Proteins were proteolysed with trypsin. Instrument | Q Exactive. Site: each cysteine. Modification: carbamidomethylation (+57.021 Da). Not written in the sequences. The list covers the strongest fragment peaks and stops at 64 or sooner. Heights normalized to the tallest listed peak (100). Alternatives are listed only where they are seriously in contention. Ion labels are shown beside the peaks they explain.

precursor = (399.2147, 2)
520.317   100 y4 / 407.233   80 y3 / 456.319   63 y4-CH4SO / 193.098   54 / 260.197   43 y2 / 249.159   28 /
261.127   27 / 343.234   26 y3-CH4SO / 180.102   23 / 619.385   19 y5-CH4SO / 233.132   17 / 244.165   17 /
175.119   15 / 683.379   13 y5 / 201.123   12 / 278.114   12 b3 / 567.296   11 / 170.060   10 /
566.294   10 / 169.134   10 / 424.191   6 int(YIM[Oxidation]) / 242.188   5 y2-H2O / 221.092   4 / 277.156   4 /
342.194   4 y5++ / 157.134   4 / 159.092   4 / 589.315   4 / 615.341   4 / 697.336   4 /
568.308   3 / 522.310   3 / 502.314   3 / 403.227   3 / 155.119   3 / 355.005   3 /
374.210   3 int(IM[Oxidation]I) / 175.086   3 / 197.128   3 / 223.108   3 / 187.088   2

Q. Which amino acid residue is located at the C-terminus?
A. Lysine [K].

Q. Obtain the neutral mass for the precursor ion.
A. 796.415 Da, from (m/z − 1.00728) × 2.

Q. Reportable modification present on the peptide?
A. Yes, it is modified: oxidation on M5.

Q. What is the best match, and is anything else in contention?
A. GGYIM[Oxidation]IK
Confidence in the match: 0.98
Other possibilities: none

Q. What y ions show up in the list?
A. y2, y3, y4 and y5.

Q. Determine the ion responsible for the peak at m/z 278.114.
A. The peak at m/z 278.114 is the ion b3, which here means the first 3 residues (GGY), charge 1+.